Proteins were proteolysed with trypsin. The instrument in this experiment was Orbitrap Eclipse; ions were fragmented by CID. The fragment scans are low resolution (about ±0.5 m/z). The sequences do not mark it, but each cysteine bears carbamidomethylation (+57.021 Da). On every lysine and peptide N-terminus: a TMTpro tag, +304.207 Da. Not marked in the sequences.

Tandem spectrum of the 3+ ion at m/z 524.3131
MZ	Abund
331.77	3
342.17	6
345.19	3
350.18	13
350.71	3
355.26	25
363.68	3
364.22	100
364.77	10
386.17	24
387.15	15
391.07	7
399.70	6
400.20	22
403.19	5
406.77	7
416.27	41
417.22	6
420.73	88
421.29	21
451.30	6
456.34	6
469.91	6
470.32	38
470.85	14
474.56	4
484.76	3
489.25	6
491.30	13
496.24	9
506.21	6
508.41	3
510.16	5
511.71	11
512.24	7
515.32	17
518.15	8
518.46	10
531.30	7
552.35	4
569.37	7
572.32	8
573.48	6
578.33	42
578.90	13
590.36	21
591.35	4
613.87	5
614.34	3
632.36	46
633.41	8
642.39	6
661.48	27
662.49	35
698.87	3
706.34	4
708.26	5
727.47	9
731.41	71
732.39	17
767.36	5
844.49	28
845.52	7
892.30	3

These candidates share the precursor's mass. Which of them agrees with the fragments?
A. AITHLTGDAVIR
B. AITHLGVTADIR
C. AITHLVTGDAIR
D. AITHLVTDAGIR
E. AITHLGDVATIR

Candidate D. Matched b and y ions: 13 for A, 12 for B, 14 for C, 17 for D and 11 for E.

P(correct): 0.99
Peak assignments: 364.22 b4++; 420.73 b5++; 731.41 y7; 632.36 y6; 578.33 b8++; 416.27 y4; 470.32 b6++; 844.49 y8; 590.36 b3; 732.39 y7 iso1; 491.30 y9++; 518.46 prec-H2O+++; 727.47 b4; 531.30 y5; 845.52 y8 iso1; 489.25 b2; 417.22 y4 iso1; 642.39 b10++; 613.87 b9++; 591.35 b3 iso1; 345.19 y3; 698.87 b11++